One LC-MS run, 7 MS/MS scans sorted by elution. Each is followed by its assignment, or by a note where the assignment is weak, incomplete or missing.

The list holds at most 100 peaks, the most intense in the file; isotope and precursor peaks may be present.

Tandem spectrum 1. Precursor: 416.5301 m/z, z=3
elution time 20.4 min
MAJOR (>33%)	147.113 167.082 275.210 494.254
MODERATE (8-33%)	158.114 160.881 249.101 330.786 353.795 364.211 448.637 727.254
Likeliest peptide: EMMEHLSDKK, 0.90
Mods: none
Theoretical neutral mass: 1246.5686 Da
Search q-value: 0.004
Source protein: DEAD-box ATP-dependent RNA helicase 35 (RH35, Q9LU46)
Neutral mass: 1246.568 Da
Order not shown by the fragments: E1-M2, M3-E4, H5-D8
Fragment annotation: 147.113 y1, 275.210 y2, 364.211 y6²⁺, 494.254 y8²⁺

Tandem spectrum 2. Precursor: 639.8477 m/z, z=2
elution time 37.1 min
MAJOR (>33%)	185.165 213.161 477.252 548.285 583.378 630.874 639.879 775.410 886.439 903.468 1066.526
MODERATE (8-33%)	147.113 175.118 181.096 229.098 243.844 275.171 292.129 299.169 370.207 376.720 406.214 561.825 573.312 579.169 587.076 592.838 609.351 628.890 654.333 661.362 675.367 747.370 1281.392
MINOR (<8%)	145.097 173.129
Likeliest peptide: VLYQNLAAMQK, 0.99
Mods: none
Theoretical neutral mass: 1277.6802 Da
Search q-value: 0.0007
Source protein: COP9 signalosome complex subunit 6a (CSN6A, Q8W206)
Neutral mass: 1277.681 Da
Order not shown by the fragments: V1-L2
Fragment annotation: 147.113 y1, 275.171 y2, 406.214 y3, 477.252 y4, 548.285 y5, 661.362 y6, 775.410 y7, 903.468 y8, 1066.526 y9, 213.161 b2, 886.439 y8-NH3, 185.165 a2, 292.129 internal-YQ, 299.169 internal-NLA, 370.207 internal-NLAA

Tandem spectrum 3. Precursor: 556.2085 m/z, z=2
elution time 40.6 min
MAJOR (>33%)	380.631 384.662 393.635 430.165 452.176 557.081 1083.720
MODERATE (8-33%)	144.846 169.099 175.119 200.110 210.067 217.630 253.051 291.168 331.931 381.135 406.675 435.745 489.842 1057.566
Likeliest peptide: none found
Neutral mass: 1110.402 Da

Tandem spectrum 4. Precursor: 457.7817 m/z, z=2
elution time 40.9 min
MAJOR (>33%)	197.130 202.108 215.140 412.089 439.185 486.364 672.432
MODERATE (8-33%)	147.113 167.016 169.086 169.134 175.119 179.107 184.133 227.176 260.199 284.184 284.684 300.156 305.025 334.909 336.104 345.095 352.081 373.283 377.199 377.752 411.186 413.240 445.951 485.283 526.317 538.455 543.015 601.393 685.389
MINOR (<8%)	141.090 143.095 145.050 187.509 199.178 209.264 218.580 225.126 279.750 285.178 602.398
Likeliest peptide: EIADILLK, 0.98
Mods: none
Theoretical neutral mass: 913.5484 Da
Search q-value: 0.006
Neutral mass: 913.549 Da
Order not shown by the fragments: E1-I2
Fragment annotation: 147.113 y1, 260.199 y2, 373.283 y3, 486.364 y4, 601.393 y5, 672.432 y6, 225.126 b2-H2O, 411.186 b4-H2O, 215.140 a2, 300.156 internal-IAD, 413.240 internal-IADI, 602.398 y5 iso1

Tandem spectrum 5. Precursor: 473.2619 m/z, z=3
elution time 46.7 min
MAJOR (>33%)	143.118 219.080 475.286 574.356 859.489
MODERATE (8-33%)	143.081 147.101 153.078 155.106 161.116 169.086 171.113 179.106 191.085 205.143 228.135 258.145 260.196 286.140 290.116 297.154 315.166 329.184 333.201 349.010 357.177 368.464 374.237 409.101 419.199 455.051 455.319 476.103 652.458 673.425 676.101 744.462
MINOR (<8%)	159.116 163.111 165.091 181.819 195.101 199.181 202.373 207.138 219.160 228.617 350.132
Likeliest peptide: GISMAVDAVVTNLK, 0.99
Mods: none
Theoretical neutral mass: 1416.7647 Da
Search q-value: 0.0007
Neutral mass: 1416.764 Da
Order not shown by the fragments: G1-I2, M4-V6, L13-K14
Fragment annotation: 260.196 y2, 374.237 y3, 475.286 y4, 574.356 y5, 673.425 y6, 744.462 y7, 859.489 y8, 171.113 b2, 258.145 b3, 143.118 a2, 191.085 internal-SM-CO, 219.080 internal-SM, 228.135 internal-NL, 286.140 internal-AVD, 290.116 internal-SMA, 297.154 internal-VTN-H2O, 315.166 internal-VTN, 329.184 internal-TNL, 357.177 internal-AVDA

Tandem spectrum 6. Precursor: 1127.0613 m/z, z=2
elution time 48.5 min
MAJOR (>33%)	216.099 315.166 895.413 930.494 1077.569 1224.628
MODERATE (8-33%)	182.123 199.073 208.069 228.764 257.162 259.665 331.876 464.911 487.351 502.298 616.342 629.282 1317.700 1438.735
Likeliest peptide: SQVANEADTLFFSNLNNIQK, 0.90
Mods: none
Theoretical neutral mass: 2252.1073 Da
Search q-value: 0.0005
Neutral mass: 2252.108 Da
Order not shown by the fragments: S1-Q2, A4-E6, A7-L10, S13-L15, N17-K20
Fragment annotation: 502.298 y4, 616.342 y5, 930.494 y8, 1077.569 y9, 1224.628 y10, 216.099 b2, 315.166 b3, 629.282 b6, 257.162 y2-H2O, 199.073 b2-NH3

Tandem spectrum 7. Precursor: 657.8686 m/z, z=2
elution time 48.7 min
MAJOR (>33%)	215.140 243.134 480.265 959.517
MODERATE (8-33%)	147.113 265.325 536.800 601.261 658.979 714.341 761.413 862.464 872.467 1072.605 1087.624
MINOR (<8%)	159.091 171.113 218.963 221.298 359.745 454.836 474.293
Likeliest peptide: IELPTWTDIVK, 0.99
Mods: none
Theoretical neutral mass: 1313.7231 Da
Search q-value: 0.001
Neutral mass: 1313.723 Da
Order not shown by the fragments: I1-E2, W6-T7, D8-V10
Fragment annotation: 147.113 y1, 474.293 y4, 761.413 y6, 862.464 y7, 959.517 y8, 480.265 y8²⁺, 1072.605 y9, 536.800 y9²⁺, 243.134 b2, 215.140 a2, 601.261 internal-PTWTD, 714.341 internal-PTWTDI, 159.091 immonium W

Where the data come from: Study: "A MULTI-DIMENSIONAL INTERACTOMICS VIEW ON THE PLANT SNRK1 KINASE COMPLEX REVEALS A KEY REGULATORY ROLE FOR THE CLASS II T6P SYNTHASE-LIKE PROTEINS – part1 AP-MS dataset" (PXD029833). Sample: Arabidopsis thaliana. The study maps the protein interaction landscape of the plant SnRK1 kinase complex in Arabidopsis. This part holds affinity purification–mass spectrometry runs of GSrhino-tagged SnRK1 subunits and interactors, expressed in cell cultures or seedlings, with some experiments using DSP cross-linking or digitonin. The protease here was trypsin.